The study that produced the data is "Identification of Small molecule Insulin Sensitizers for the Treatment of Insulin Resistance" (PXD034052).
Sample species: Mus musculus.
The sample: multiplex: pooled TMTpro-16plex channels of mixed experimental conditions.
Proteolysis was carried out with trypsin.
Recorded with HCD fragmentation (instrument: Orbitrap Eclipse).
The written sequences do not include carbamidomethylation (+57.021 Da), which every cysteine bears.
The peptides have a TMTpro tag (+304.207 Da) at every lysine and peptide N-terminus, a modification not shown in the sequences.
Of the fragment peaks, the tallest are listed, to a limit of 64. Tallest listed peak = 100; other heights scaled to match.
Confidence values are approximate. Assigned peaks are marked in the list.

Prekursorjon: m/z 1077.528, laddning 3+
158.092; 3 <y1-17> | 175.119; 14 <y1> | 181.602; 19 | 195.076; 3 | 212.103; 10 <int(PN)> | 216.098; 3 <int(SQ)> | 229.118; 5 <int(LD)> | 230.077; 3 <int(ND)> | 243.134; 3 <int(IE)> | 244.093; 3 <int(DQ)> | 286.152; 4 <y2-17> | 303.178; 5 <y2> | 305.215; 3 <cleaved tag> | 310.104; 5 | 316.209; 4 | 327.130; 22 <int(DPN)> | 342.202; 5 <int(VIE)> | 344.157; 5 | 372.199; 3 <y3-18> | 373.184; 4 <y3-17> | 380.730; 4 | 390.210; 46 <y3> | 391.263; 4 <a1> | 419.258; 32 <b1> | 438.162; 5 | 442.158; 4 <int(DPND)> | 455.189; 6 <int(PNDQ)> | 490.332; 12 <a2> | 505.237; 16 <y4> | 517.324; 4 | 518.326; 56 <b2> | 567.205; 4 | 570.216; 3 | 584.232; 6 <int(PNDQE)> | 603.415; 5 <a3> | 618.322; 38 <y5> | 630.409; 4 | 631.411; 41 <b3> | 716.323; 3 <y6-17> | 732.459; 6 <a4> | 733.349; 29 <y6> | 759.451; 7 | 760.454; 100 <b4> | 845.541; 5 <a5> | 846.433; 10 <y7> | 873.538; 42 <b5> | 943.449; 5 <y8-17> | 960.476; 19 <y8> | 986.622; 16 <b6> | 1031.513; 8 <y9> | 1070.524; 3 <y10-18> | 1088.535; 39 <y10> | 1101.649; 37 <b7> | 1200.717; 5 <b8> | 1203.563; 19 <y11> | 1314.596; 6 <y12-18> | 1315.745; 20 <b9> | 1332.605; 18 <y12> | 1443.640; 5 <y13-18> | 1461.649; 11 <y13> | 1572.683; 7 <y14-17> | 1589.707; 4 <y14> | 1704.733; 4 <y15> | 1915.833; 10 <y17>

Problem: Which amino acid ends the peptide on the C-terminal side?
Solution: Arginine, symbol R.

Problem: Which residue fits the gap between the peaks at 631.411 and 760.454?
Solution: gap=129.043; residue=glutamate (E); residue mass=129.043

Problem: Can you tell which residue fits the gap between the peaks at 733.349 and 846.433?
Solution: The gap is 113.084, which matches leucine or isoleucine (L/I), residue mass 113.084.

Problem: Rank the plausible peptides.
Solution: NVIELLDVDPNDQEEDGANIDLDSQR (secure, 99%)

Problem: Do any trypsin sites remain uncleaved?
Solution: Count: 0.

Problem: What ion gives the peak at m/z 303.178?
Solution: The ion y2 gives the peak at m/z 303.178; it corresponds to the last 2 residues (QR), charge 1+.

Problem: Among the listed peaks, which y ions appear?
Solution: y1, y2, y3, y4, y5, y6, y7, y8, y9, y10, y11, y12, y13, y14, y15 and y17.

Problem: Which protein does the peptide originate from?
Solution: 26S proteasome regulatory subunit 6A (Psmc3, O88685), residues 95 to 120.